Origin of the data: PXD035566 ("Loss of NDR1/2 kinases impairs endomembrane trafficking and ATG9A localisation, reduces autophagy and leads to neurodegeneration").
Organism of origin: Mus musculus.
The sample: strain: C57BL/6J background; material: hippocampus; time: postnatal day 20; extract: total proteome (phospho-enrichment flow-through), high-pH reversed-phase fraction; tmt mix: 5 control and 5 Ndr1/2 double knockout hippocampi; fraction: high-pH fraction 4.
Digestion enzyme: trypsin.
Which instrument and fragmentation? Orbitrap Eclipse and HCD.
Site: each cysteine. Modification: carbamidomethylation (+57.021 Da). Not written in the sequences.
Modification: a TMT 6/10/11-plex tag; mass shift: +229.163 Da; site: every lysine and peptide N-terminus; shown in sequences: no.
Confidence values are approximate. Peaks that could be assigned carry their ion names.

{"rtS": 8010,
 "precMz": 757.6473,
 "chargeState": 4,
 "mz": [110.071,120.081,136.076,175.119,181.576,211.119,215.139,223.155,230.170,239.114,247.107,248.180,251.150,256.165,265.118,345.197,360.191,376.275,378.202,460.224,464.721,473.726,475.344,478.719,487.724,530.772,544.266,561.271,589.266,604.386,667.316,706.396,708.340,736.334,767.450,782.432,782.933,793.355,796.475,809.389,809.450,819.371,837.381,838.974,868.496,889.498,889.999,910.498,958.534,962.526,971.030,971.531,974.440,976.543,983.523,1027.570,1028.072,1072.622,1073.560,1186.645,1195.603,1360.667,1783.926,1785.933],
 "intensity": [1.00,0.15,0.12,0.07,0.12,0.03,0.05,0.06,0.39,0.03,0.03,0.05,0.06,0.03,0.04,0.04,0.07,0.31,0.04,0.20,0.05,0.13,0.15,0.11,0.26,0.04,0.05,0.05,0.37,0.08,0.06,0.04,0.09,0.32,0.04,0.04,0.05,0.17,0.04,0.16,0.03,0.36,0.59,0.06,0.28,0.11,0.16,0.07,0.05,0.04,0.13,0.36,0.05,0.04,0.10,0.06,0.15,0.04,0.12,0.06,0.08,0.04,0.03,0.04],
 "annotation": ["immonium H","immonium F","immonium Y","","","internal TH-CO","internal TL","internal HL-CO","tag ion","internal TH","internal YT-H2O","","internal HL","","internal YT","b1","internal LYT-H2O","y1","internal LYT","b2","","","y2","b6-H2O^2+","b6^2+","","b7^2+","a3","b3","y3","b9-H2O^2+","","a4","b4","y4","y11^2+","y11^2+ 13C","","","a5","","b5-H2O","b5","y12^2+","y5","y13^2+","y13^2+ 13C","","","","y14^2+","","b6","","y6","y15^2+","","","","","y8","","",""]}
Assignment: DDEFTHLYTLIVRPDN[Deamidated]TYEVK
Estimated confidence: 0.99
Theoretical neutral mass: 3026.5643 Da; Matched intensity: 78%; Bond coverage: 17 of 20; Protein: Calreticulin (Calr, P14211); Taxon: Mus musculus